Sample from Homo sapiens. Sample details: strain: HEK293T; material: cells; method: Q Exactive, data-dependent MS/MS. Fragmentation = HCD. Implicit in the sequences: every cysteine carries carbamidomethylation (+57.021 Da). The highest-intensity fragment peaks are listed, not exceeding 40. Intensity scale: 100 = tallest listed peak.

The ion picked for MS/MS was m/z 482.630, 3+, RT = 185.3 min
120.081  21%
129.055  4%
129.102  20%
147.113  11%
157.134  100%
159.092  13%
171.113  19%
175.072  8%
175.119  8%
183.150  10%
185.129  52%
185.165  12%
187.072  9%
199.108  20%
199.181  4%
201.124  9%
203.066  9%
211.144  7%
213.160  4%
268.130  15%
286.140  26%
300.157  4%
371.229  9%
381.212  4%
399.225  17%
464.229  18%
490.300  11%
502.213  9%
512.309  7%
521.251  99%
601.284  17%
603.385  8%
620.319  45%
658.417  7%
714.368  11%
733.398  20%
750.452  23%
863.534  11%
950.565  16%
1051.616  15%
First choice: AILPTSIFLTNKK [99%]
Modified residues: none
Molecular formula: C68H116N16O18
Matched intensity: 47%
Bond coverage: 8 of 12
From protein: Protein arginine N-methyltransferase 5 (PRMT5, O14744)
Organism: Homo sapiens
Measured neutral mass: 1444.868 Da
Order not shown by the fragments: A1-I2, L3-P4, T10-K12
Assignments: immonium F at 120.081 | y1-H2O at 129.102 | y1 at 147.113 | a2 at 157.134 | b2 at 185.129 | PTS-H2O internal at 268.130 | PTS internal at 286.140 | LPTS internal at 399.225 | y4 at 490.300 | y5 at 603.385 | y6 at 750.452 | y7 at 863.534 | y8 at 950.565 | y9 at 1051.616